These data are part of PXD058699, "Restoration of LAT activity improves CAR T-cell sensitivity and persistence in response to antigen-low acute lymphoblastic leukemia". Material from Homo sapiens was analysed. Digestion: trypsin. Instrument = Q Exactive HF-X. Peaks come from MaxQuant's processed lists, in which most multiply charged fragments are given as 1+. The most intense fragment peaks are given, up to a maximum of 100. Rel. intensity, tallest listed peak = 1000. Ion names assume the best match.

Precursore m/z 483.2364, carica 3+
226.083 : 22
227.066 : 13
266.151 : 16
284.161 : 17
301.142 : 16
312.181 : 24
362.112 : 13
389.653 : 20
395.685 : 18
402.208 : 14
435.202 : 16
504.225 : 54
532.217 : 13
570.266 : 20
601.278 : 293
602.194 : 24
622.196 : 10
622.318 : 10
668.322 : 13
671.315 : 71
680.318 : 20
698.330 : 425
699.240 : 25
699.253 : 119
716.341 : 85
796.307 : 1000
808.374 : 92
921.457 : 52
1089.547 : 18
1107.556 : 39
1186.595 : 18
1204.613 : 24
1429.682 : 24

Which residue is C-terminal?
Arginine (R)

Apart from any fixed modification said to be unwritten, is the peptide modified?
Yes. To report: a heavy SILAC label on R12.

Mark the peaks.
y2 +MR[+6.0201] 312.181 | y4 +EE 570.266 | y5 +T 671.315 | y6 +H 808.374 | y7 +L 921.457 | y9 +SV 1107.556 | y10 +P 1204.613 | y10^3 402.208 | y6-H2O^2 395.685 | y9-H2O 1089.547 | y10-H2O 1186.595 | b2-H2O 226.083 | b2-NH3 227.066 | b6-H2O 622.318

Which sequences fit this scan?
QDPSVLHTEEMR[+6.0201]
Confidence: 99%